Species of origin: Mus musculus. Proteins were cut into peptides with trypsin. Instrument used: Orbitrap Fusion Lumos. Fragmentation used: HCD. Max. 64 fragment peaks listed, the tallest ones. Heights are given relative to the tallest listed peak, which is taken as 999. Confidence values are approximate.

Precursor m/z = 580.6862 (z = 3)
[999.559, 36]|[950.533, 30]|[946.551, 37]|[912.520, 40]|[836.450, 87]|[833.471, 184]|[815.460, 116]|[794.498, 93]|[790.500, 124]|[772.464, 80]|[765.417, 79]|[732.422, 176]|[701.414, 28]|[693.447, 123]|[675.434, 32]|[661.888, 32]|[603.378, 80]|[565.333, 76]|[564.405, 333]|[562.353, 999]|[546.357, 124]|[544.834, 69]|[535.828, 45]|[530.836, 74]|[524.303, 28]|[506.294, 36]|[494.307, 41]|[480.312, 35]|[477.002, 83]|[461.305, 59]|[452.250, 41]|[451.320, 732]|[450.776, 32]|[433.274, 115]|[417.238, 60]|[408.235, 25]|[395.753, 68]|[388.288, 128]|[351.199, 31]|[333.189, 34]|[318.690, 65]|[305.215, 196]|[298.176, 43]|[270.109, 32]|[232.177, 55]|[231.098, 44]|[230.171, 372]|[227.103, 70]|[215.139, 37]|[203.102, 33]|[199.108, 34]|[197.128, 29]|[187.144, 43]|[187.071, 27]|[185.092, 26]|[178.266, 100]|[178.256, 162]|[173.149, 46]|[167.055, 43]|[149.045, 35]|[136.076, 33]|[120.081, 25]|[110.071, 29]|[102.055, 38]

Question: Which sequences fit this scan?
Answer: [TMTpro]-QLGETLTELK[TMTpro] [confident]

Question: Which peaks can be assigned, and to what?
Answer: 102.055: Imm-E, 305.215: tag ion, 433.274: b1, 451.320: y1, 546.357: b2, 564.405: y2, 603.378: b3, 675.434: y3-H2O, 693.447: y3, 732.422: b4, 794.498: y4, 815.460: b5-H2O, 833.471: b5, 946.551: b6

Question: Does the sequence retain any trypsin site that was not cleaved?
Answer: None.